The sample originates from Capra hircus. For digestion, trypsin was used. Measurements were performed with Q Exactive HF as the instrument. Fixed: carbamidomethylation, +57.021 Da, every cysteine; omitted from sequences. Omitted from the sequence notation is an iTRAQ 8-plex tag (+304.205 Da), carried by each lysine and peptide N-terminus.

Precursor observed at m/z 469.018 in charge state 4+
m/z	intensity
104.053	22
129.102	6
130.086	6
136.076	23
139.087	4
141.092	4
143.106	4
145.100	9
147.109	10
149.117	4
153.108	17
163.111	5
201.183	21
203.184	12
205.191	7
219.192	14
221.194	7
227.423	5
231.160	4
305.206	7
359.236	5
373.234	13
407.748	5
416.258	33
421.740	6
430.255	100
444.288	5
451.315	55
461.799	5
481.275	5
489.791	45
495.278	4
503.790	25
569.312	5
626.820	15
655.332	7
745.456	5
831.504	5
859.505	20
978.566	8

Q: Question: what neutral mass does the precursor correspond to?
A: 1872.043 Da, from (m/z − 1.00728) × 4.

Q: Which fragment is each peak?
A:
* 451.32 = y1
* 231.16 = b1 2+
* 745.46 = b4
* 373.23 = b4 2+
* 859.51 = b5
* 430.26 = b5 2+
* 503.79 = b6 2+
* 569.31 = b7 2+
* 626.82 = b8 2+
* 655.33 = b9 2+
* 421.74 = b5-NH3 2+
* 495.28 = b6-NH3 2+
* 831.50 = a5
* 104.05 = M immonium

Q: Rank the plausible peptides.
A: RIGNNFMDGLK (secure)

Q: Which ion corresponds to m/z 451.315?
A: m/z 451.315 is labelled y1, which refers to the last residue (K), charge 1+.

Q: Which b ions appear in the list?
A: b1, b4, b5, b6, b7, b8 and b9.

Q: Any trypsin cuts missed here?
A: Missed cleavage count: 1; located after R1.